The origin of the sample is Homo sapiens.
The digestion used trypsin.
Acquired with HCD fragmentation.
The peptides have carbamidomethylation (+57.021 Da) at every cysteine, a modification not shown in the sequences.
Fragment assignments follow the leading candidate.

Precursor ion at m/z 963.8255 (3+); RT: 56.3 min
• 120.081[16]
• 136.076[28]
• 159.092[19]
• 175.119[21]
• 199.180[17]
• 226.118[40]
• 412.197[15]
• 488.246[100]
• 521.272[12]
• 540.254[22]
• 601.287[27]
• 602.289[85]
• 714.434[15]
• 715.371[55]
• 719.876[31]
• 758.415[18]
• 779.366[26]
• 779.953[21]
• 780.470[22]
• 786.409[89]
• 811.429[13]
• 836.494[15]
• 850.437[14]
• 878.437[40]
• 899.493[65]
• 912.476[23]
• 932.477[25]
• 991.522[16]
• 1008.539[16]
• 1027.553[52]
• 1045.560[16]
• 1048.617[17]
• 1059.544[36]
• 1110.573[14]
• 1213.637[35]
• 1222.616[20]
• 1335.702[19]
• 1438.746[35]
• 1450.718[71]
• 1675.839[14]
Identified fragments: 175.119 y1 +R, 488.246 y4 +PSE, 602.289 y5 +N, 715.371 y6 +L, 786.409 y7 +A, 899.493 y8 +L, 1027.553 y9 +Q, 1213.637 y10 +W, 1438.746 y12 +PQ, 719.876 y12^2, 601.287 b5, 811.429 b7 +PL, 912.476 b8 +T, 1059.544 b9 +F, 1222.616 b10 +Y, 1335.702 b11 +L, 1450.718 b12 +D, 1675.839 b14 +PQ, 521.272 b9-H2O^2, 226.118 PQ internal, 412.197 PQW internal, 540.254 PQWQ internal, 120.081 imm. F, 136.076 imm. Y, 159.092 imm. W
Hits: {"SDRIEPLTFYLDPQWQLALNPSER isolated at M+1": 0.90}
Formula: C131H198N34O40 | Intensity explained: 76% | Bonds covered: 15 of 23